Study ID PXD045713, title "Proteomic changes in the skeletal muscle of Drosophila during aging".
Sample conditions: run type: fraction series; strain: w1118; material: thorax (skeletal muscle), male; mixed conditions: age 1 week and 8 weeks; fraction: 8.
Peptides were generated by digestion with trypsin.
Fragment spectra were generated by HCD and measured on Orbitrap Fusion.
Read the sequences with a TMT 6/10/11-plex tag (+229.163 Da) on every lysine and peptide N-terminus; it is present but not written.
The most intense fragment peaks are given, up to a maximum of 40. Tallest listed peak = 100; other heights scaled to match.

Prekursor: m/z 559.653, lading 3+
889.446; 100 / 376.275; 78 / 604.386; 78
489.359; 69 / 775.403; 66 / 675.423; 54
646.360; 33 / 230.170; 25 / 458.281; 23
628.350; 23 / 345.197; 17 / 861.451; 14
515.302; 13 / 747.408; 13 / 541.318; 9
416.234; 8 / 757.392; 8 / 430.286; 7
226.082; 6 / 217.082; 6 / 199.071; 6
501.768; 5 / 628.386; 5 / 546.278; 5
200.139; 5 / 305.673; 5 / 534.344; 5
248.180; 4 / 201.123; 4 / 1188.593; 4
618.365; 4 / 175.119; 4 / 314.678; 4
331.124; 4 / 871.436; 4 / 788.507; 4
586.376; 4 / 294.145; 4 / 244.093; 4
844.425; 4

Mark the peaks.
[(199.071, "int(SE-H2O)"), (217.082, "int(SE)"), (226.082, "int(EN-H2O)"), (230.170, "tag ion"), (244.093, "int(EN)"), (331.124, "int(SEN)"), (345.197, "b1"), (376.275, "y1"), (430.286, "a2"), (458.281, "b2"), (489.359, "y2"), (541.318, "b3-H2O"), (586.376, "y3-H2O"), (604.386, "y3"), (618.365, "a4"), (628.350, "b4-H2O"), (646.360, "b4"), (675.423, "y4"), (747.408, "a5"), (757.392, "b5-H2O"), (775.403, "b5"), (788.507, "y5"), (861.451, "a6"), (871.436, "b6-H2O"), (889.446, "b6"), (1188.593, "b9")]

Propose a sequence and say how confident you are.
DITSENLADIK [99%]

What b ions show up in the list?
b1, b2, b4, b5, b6 and b9.

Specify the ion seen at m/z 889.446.
m/z 889.446 represents b6, namely the first 6 residues (DITSEN), charge 1+.

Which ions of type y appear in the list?
y1, y2, y3, y4 and y5.